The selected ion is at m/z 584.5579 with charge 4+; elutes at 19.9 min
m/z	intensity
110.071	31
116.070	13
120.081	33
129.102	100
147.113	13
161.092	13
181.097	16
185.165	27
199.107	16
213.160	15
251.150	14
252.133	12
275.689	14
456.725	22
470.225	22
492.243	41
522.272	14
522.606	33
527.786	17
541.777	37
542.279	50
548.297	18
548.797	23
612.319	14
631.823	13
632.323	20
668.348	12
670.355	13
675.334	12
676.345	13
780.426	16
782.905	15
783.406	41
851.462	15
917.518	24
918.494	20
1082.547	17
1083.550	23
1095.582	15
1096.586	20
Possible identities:
1. VIVTSNKENPQGSAEIMKAYR, low
Peaks accounted for:
m/z 185.165: a2
m/z 213.160: b2
m/z 668.348: y5
m/z 675.334: y18+++

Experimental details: Organism of origin: Akkermansia muciniphila ATCC BAA-835. Sample conditions: strain: MucT (ATCC BAA-835); material: cells; medium: basal medium; treatment: vehicle control; time: 21 h. The peptides come from proteins digested with trypsin. Instrument used: Orbitrap Exploris 480. Fragmentation used: HCD.